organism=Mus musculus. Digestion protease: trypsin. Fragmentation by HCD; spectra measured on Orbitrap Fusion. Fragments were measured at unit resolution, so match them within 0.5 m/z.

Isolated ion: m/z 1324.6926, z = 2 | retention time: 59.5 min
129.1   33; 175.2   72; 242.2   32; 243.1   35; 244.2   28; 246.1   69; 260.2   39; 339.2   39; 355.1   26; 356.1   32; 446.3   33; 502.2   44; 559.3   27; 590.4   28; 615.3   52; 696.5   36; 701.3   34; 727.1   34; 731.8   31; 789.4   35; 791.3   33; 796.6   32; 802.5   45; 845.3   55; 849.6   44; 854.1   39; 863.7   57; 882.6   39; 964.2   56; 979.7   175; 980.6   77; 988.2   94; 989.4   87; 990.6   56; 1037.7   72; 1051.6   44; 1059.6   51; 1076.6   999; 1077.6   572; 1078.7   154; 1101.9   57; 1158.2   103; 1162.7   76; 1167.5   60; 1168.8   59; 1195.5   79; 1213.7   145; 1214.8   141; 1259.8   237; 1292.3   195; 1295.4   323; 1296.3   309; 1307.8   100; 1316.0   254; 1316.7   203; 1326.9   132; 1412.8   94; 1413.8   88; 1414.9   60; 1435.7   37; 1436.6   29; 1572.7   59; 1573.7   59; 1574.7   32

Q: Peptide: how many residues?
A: 25 residues.

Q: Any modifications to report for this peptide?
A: Modifications to report: none.

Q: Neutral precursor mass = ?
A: The neutral mass is 2647.371 Da, from (m/z − 1.00728) × 2.

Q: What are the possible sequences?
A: ANSTSNFSQALDKAHPPPLLLAEAR
Posterior probability: 99%

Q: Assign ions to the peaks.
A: 175.2 is y1, 246.1 is y2, 446.3 is y4, 559.3 is y5, 882.6 is y8, 979.7 is y9, 1076.6 is y10, 1213.7 is y11, 1412.8 is y13, 964.2 is y18^2, 1037.7 is y19^2, 1435.7 is b14, 1572.7 is b15, 1059.6 is y10-17, 356.1 is b4-18, 791.3 is b8-18, 1316.0 is p-18^2, 980.6 is y9 iso1, 1077.6 is y10 iso1, 1413.8 is y13 iso1, 1436.6 is b14 iso1, 1573.7 is b15 iso1